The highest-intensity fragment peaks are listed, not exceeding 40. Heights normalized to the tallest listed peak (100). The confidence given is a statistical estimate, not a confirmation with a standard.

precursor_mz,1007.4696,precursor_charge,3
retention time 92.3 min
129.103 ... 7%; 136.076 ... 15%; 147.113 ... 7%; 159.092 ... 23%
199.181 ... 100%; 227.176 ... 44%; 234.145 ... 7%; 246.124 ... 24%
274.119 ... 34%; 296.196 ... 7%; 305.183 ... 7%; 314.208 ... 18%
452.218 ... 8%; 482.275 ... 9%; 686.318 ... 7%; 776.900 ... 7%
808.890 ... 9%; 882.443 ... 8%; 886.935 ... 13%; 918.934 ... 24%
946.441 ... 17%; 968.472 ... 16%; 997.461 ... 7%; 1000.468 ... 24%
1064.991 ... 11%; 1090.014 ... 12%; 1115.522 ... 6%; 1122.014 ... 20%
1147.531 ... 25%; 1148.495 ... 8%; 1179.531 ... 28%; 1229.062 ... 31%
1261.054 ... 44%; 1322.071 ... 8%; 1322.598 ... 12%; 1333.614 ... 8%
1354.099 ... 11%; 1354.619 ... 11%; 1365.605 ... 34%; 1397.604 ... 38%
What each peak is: 147.113 (y1) | 234.145 (y2) | 305.183 (y3) | 452.218 (y4) | 686.318 (y6) | 946.441 (y8) | 808.890 (y14^2+) | 918.934 (y16^2+) | 1000.468 (y17^2+) | 1064.991 (y18^2+) | 1122.014 (y19^2+) | 1179.531 (y20^2+) | 1261.054 (y21^2+) | 1354.099 (y22^2+) | 1397.604 (y23^2+) | 227.176 (b2) | 314.208 (b3) | 129.103 (y1-18) | 882.443 (y8-64) | 997.461 (y9-64) | 886.935 (y16-64^2+) | 968.472 (y17-64^2+) | 1090.014 (y19-64^2+) | 1147.531 (y20-64^2+) | 1229.062 (y21-64^2+) | 1365.605 (y23-64^2+) | 296.196 (b3-18) | 482.275 (b4-18) | 199.181 (a2) | 246.124 (internal SW-28) | 274.119 (internal SW) | 136.076 (immonium Y) | 159.092 (immonium W)
Ranking:
1. LISWYDNEYGYSNRVVDLM(+15.99)AYM(+15.99)ASK (prob. 99%)
Modified residues: oxidation on M19 and oxidation on M22
Calculated monoisotopic mass: 3019.3732 Da
Matched intensity: 92%
Bond coverage: 15 of 24
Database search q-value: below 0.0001
Observed mass: 3019.387 Da

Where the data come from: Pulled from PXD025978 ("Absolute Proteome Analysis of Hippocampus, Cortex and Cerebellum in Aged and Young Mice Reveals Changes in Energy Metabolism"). The origin of the sample is Mus musculus. Brain regions lysed in SDS; MED FASP digestion with LysC then trypsin without cysteine alkylation; LC-MS/MS on Q Exactive HF; MaxQuant analysis with total protein approach quantification. Conditions of this sample: strain: C57BL/10J; extract: SDS lysate, MED FASP LysC and trypsin digest. enzyme=trypsin. Instrument used: Q Exactive HF. Fragmentation used: HCD.